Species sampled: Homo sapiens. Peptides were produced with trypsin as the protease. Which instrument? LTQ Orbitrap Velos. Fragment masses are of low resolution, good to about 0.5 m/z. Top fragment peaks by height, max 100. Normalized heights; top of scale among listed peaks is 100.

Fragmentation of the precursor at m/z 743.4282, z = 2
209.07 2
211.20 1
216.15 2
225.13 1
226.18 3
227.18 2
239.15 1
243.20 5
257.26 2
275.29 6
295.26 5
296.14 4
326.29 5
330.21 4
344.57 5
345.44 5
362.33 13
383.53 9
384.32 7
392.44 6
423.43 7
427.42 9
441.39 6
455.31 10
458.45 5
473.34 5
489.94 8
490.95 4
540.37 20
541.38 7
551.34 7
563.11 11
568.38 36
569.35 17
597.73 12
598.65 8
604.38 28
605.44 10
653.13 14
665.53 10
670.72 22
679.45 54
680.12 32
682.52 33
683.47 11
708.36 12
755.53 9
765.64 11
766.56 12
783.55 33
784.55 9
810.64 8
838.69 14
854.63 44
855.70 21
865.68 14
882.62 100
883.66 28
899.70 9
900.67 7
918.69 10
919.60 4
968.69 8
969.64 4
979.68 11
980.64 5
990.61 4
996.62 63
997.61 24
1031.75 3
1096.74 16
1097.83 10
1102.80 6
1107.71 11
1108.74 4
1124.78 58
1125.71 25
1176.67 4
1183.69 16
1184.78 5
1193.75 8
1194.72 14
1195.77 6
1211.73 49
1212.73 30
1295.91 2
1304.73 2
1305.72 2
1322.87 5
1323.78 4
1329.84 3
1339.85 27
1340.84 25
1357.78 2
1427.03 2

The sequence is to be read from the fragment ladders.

Given a precursor m/z of 743.4282 and a charge of 2+, the neutral mass equals 1484.842 Da.

Series: y; read from: C-terminus; start: water plus a proton (19.018):
y2 275.29: +256.27 = a gap consistent with K/Q + K/Q
y3 362.33: +87.04 = S
y5 604.38: +242.05 = possibly E + L/I, or K/Q + N
y 918.69: +314.31 = possibly K/Q + W
y 1031.75: +113.06 = L/I
y 1102.80: +71.05 = A
y 1329.84: +227.04 = possibly A + R, or K/Q + V, or L/I + N
From the final y ion to the whole peptide (MH+): 156.01 = R

In the b series, reading runs from the N-terminus and begins at a proton (1.007):
b 384.32: +383.31 = an unresolved gap
b 455.31: +70.99 = A
b 568.38: +113.07 = L/I
b 682.52: +114.14 = N
b 783.55: +101.03 = T
b 882.62: +99.07 = V
b 996.62: +114.00 = N
b 1124.78: +128.16 = K/Q
b 1211.73: +86.95 = S
b 1339.85: +128.12 = K/Q
From the end of the b ladder to the whole peptide (MH+, less water): 127.99 = K/Q

From these steps alone: R(227.04 Da)ALNTVN(K/Q)S(K/Q)(K/Q). Mass does not tell L from I, so L stands for either.

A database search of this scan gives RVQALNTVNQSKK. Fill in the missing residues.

- VQ: calculated 227.127, observed 227.04
The peptide's calculated mass is 1484.842 Da.

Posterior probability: 99%
Peak annotations: {"y2 +KK": 275.29, "y3 +S": 362.33, "y5 +NQ": 604.38, "y8 +NTV": 918.69, "y9 +L": 1031.75, "y10 +A": 1102.80, "y12 +VQ": 1329.84, "b3 +RVQ": 384.32, "b4 +A": 455.31, "b5 +L": 568.38, "b6 +N": 682.52, "b7 +T": 783.55, "b8 +V": 882.62, "b9 +N": 996.62, "b10 +Q": 1124.78, "b10(2+)": 563.11, "b11 +S": 1211.73, "b12 +K": 1339.85, "y2-18": 257.26, "y4-17": 473.34, "b2-17": 239.15, "b5-17": 551.34, "b7-17": 766.56, "b9-17": 979.68, "b10-17": 1107.71, "b11-18": 1193.75, "b11-17": 1194.72, "b12-17": 1322.87, "a4": 427.42, "a5": 540.37, "a7": 755.53, "a8": 854.63, "a9": 968.69, "a10": 1096.74, "y12(2+) or b6-17": 665.53, "b5 M+1": 569.35, "y5 M+1": 605.44, "b6 M+1": 683.47, "b7 M+1": 784.55, "b8 M+1": 883.66, "y8 M+1": 919.60, "b9-17 M+1": 980.64, "b9 M+1": 997.61, "b10-17 M+1": 1108.74, "b10 M+1": 1125.71, "b11-17 M+1": 1195.77, "b12-17 M+1": 1323.78, "b12 M+1": 1340.84}